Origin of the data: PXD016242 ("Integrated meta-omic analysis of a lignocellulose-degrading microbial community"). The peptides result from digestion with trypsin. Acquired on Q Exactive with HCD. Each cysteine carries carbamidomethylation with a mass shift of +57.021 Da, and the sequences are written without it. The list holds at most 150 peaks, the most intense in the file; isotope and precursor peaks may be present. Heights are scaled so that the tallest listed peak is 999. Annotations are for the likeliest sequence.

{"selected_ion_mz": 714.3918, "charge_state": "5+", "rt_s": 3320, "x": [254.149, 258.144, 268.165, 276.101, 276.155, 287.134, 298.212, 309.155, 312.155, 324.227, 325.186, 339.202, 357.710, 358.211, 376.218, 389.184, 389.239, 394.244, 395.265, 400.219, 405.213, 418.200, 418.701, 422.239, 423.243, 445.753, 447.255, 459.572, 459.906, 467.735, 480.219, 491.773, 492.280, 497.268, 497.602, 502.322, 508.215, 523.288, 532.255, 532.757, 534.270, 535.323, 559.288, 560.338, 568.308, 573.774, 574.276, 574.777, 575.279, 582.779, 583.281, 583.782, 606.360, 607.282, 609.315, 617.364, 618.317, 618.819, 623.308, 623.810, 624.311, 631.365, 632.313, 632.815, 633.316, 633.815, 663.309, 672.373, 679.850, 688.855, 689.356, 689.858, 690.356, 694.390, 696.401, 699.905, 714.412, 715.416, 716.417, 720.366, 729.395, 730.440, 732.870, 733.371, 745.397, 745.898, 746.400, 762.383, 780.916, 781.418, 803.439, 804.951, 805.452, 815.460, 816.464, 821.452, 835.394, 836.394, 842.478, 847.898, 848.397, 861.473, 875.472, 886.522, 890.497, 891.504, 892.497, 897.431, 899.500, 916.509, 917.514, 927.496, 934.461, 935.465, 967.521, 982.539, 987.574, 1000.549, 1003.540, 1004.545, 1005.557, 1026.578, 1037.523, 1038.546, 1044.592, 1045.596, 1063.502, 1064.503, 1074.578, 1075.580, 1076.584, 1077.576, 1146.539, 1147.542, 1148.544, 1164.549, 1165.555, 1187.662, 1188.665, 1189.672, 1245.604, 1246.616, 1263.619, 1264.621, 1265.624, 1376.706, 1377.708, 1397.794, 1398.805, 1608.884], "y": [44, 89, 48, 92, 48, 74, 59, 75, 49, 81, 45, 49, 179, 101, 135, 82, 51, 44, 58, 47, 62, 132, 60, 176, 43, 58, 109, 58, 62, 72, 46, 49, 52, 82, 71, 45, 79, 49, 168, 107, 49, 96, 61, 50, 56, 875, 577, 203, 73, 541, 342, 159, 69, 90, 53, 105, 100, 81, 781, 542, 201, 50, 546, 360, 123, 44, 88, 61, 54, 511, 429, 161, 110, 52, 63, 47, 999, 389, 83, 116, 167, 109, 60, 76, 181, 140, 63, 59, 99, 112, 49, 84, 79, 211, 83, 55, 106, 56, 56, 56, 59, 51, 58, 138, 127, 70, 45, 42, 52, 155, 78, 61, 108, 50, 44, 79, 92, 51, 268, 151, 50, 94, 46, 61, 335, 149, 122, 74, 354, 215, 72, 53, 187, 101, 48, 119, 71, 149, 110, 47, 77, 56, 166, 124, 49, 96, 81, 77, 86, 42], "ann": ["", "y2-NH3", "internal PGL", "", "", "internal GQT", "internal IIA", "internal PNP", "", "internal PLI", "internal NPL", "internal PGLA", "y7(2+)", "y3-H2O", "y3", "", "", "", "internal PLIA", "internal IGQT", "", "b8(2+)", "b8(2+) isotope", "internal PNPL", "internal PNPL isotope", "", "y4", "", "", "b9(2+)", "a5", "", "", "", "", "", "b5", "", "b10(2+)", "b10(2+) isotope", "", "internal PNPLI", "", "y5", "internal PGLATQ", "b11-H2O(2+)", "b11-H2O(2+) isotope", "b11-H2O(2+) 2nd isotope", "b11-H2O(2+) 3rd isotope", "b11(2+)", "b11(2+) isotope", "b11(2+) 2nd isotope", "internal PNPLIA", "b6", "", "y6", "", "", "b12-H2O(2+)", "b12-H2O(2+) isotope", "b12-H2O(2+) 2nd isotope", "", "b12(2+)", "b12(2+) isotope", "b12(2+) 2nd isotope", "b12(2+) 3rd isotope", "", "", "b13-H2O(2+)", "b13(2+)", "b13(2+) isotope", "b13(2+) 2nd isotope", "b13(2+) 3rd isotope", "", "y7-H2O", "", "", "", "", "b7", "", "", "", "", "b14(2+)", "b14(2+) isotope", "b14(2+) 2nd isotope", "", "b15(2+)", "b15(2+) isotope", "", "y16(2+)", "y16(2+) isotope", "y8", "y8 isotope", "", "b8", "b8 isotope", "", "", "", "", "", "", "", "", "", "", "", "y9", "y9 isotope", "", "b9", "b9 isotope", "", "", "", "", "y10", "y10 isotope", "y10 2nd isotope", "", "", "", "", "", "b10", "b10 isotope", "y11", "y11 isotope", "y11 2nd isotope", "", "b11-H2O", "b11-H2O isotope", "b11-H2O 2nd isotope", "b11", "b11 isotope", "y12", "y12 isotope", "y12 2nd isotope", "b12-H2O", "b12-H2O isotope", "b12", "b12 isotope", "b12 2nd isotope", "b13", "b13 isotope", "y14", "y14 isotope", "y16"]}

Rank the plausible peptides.
PGSEHVIDVETVIIAIGQTPNPLIASTTPGLATQK
Probability correct: 0.99
Other candidates: none

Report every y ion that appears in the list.
y3, y4, y5, y6, y7, y8, y9, y10, y11, y12, y14 and y16.

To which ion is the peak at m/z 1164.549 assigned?
The identity of the m/z 1164.549 peak is b11: the first 11 residues (PGSEHVIDVET), charge 1+.

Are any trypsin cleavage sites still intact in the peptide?
None present.

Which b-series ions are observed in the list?
b5, b6, b7, b8, b9, b10, b11, b12, b13, b14 and b15.